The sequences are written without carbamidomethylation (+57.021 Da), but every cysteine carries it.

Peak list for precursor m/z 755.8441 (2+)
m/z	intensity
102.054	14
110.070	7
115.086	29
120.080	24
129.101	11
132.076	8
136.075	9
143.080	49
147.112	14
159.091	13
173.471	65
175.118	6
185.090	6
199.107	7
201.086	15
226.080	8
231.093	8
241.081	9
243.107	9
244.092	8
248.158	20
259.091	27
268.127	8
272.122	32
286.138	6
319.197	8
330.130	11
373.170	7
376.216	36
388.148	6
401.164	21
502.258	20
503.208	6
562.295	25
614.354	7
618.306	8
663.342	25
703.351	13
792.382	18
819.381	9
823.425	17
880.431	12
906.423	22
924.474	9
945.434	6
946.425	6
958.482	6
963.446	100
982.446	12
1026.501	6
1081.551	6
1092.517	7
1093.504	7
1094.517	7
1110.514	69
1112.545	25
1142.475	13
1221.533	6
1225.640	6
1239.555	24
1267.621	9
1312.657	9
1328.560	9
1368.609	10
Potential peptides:
1. AAEEFGNETWGATK | 0.99
Modifications: none; Molecular formula: C66H95N17O24; Bond coverage: 12 of 13; Measured neutral mass: 1509.674 Da
Peak assignments:
- 147.112: y1
- 248.158: y2
- 319.197: y3
- 376.216: y4
- 562.295: y5
- 663.342: y6
- 792.382: y7
- 906.423: y8
- 963.446: y9
- 1110.514: y10
- 1239.555: y11
- 143.080: b2
- 272.122: b3
- 401.164: b4
- 129.101: y1-H2O
- 945.434: y9-H2O
- 946.425: y9-NH3
- 115.086: a2
- 373.170: a4
- 201.086: internal AE
- 226.080: internal NE-H2O
- 241.081: internal EE-H2O
- 244.092: internal NE
- 259.091: internal EE
- 102.054: immonium E
- 120.080: immonium F
- 159.091: immonium W
Probable co-eluting peptide: SPWCYTTDPETR (2+), giving y1 175.118, b2 185.090, y4 502.258, y7 819.381, y8 982.446, y9 1142.475

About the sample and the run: Organism(s): Labeo rohita. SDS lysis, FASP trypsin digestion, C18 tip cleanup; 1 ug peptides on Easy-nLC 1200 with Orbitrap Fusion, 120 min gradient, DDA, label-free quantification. Sample conditions: material: intestine tissue; treatment: vehicle (PBS injection); time: 48 hours post infection. Digested with trypsin. Data were collected with HCD fragmentation on Orbitrap Fusion.